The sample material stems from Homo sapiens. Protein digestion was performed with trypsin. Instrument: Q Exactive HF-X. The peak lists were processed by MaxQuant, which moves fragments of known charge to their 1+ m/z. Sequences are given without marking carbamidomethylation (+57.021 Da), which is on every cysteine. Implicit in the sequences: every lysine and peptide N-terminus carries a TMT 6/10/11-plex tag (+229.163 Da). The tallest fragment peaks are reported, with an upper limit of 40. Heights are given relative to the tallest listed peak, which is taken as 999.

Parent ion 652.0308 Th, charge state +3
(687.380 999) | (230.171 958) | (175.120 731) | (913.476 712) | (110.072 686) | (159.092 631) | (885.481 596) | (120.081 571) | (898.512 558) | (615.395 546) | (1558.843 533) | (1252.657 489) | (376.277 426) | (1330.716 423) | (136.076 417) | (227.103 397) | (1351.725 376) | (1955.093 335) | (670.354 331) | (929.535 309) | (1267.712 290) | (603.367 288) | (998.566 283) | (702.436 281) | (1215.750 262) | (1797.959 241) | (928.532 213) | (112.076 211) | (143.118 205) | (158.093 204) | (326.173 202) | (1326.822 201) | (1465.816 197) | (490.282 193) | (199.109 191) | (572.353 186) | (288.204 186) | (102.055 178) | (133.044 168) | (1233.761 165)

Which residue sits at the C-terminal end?
It is arginine (R).

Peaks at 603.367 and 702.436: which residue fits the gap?
Between the peaks lies a gap of 99.069, matching valine (V), for which the residue mass is 99.068.

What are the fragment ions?
175.120 y1, 288.204 y2, 490.282 y4, 603.367 y5, 702.436 y6, 928.532 y8, 1267.712 y11, 572.353 b2, 687.380 b3, 913.476 b5, 1252.657 b8, 1351.725 b9, 158.093 y1-NH3, 670.354 b3-NH3, 885.481 a5, 326.173 internal PEV, 102.055 imm(E), 159.092 imm(W), 230.171 cleaved tag

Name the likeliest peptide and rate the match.
#1 WRDPELPEVLAMLR (99%)

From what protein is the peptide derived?
Splicing regulator ARVCF (ARVCF, O00192), residues 355 to 368.

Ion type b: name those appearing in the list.
b2, b3, b5, b8 and b9.